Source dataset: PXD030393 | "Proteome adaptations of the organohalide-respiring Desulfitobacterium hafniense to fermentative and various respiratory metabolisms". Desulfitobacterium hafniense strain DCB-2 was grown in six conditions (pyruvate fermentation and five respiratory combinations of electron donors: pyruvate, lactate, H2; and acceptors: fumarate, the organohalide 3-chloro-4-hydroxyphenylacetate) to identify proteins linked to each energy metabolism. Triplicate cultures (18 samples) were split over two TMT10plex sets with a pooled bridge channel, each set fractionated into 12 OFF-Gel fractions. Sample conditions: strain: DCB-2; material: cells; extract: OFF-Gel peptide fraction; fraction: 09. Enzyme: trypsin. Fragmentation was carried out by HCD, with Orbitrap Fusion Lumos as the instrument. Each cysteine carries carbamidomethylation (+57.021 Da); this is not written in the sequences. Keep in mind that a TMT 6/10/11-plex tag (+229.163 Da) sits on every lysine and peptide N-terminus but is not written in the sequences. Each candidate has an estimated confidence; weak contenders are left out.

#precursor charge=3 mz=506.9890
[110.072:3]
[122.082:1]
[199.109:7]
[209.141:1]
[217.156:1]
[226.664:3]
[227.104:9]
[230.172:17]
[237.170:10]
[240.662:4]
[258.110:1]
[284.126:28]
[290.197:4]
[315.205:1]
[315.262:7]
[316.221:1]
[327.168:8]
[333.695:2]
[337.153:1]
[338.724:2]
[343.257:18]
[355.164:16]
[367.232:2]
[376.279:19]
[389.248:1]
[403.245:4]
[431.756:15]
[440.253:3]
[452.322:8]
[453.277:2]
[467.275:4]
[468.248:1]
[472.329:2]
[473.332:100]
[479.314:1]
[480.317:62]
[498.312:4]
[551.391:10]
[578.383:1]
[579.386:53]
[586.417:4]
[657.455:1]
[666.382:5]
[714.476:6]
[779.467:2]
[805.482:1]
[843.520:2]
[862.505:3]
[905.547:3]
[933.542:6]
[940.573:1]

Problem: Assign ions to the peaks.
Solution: y1 +K 376.279, y2 +P 473.332, y2²⁺ 237.170, y3 +I 586.417, y4 +A 657.455, y5 +G 714.476, y6 +E 843.520, y7 +P 940.573, b1 +I 343.257, b2 +H 480.317, b2²⁺ 240.662, b3 +V 579.386, b3²⁺ 290.197, b4²⁺ +P 338.724, b5 +E 805.482, b5²⁺ 403.245, b6 +G 862.505, b6²⁺ 431.756, b7 +A 933.542, b7²⁺ 467.275, a1 315.262, a2 452.322, a3 551.391, a7 905.547, int. PE-CO 199.109, int. PE 227.104, int. EGA 258.110, int. PEG 284.126, int. PEGA 355.164, int. PEGAI 468.248, immonium H 110.072, whole tag 230.172

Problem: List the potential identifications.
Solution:
#1 IHVPEGAIPK, 99%

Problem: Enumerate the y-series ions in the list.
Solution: y1, y2, y3, y4, y5, y6 and y7.

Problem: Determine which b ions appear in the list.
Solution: b1, b2, b3, b4, b5, b6 and b7.